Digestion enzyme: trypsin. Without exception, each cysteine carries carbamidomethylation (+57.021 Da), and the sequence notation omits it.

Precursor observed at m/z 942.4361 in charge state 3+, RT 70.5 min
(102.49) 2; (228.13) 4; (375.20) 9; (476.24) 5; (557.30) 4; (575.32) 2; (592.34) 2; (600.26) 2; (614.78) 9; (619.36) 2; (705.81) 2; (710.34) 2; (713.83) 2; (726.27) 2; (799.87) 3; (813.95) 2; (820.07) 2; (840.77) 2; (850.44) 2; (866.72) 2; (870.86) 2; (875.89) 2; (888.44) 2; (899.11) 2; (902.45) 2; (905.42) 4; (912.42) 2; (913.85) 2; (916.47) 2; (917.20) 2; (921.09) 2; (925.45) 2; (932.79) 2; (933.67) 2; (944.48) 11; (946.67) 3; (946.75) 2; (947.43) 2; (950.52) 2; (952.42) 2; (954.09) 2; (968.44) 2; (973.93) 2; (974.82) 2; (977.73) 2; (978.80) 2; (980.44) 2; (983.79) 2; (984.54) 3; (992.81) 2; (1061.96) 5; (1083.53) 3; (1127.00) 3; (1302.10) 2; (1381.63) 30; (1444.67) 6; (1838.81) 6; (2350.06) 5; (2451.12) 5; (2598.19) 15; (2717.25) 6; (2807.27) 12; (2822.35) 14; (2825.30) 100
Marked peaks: 1381.63 is y12; 1838.81 is y16; 1061.96 is y18++ +FH; 2350.06 is y20 +VQ; 2451.12 is y21 +T; 2598.19 is y22 +F; 375.20 is b3 +NIF; 476.24 is b4 +T; 575.32 is b5 +V; 850.44 is b7 +QF; 1444.67 is b12; 799.87 is b14++ +PG; 912.42 is b16++ +PQ; 557.30 is b5-H2O; 713.83 is b12-H2O++; 2825.30 is p
Possible peptides: {"NIFTVQFHPEACPGPQDSSYLFDR": "high"}
Modified residues: only the fixed ones
Chemical formula: C127H181N33O39S
Theoretical neutral mass: 2824.2915 Da
Intensity explained: 58%
Cleavages seen: 10 of 23
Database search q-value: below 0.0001
Observed mass: 2824.286 Da
Stretches of unproven order: N1-I2, P9-C12, P13-G14, P15-Q16, D17-R24